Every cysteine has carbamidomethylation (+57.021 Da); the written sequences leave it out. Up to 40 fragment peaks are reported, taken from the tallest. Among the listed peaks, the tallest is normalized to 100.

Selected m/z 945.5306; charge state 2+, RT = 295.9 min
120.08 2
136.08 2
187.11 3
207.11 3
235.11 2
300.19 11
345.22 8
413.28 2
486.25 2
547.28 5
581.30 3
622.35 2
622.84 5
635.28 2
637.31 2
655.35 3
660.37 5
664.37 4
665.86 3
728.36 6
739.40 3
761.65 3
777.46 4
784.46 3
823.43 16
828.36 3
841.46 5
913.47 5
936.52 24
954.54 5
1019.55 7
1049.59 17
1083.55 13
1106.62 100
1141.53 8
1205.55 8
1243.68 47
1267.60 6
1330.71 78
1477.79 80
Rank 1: SVLLFSHGLLYLSDLGR
Probability correct: 0.99
Theoretical neutral mass: 1889.0411 Da
Bond coverage: 12 of 16
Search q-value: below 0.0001
Measured neutral mass: 1889.047 Da
Annotated peaks: Imm-F 120.08, Imm-Y 136.08, b2 187.11, int. FS-CO 207.11, int. FS 235.11, b3 300.19, y3 345.22, b4 413.28, y5 547.28, y11 2+ 622.35, y6 660.37, y12 2+ 665.86, y13 2+ 739.40, y7 823.43, b8 841.46, y8 936.52, b9 954.54, y9 1049.59, y10 1106.62, y11 1243.68, y12 1330.71, y13 1477.79

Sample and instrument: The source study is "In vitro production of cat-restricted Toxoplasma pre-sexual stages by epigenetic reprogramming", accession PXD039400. The study covers Homo sapiens and Toxoplasma gondii RH. The sample: strain: RH AP2XII-1 mAID / AP2XI-2 mAID; material: infected human foreskin fibroblast cells; genotype: AP2XII-1 and AP2XI-2 conditional double knockdown (auxin-inducible degron); treatment: indole-3-acetic acid (AP2 depletion); time: 48 h; medium: DMEM with 10% fetal bovine serum. Cleaved with trypsin. Instrument: Q Exactive HF.